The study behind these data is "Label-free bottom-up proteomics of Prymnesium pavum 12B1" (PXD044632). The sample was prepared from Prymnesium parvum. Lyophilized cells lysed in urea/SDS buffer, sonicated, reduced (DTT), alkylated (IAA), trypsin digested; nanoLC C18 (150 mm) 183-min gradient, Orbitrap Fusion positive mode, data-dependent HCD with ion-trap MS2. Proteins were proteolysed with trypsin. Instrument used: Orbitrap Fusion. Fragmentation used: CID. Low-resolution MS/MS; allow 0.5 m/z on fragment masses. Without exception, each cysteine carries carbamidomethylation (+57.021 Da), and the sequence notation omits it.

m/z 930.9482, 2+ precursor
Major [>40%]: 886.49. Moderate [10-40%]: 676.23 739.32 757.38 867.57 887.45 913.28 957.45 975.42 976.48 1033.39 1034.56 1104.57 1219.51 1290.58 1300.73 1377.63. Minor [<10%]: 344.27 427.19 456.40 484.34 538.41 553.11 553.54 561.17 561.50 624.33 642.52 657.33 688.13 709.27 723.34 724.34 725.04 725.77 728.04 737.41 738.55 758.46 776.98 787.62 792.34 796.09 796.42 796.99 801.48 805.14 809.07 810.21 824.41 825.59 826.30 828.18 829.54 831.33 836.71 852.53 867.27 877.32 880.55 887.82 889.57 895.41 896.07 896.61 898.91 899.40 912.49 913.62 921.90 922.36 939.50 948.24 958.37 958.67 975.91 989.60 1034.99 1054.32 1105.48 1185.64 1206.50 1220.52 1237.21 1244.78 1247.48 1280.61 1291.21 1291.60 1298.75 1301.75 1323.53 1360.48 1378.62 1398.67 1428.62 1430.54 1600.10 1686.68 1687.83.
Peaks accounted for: [(456.40, "a5"), (484.34, "b5"), (561.17, "y4"), (624.33, "b7-H2O"), (642.52, "b7"), (676.23, "y5"), (739.32, "b8-H2O"), (757.38, "b8"), (758.46, "b8 isotope"), (886.49, "y7"), (887.45, "y7 isotope"), (957.45, "b10-H2O"), (958.37, "b10-H2O isotope"), (975.42, "b10"), (1033.39, "y8"), (1034.56, "y8 isotope"), (1104.57, "y9"), (1105.48, "y9 isotope"), (1185.64, "b12"), (1219.51, "y10"), (1220.52, "y10 isotope"), (1290.58, "y11"), (1300.73, "b13"), (1301.75, "b13 isotope"), (1360.48, "y12-NH3"), (1377.63, "y12"), (1378.62, "y12 isotope"), (1428.62, "b14"), (1686.68, "b16"), (1687.83, "b16 isotope")]
Peptide matches: {"IGVTLSADAM(+15.99)PLDQEER": 0.99}
Chemical formula: C77H129N21O30S | Share of listed intensity explained: 59% | Bond coverage: 10 of 16 | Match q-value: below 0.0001 | Protein's organism: Prymnesium parvum | Stretches of unproven order: I1-L5, P11-L12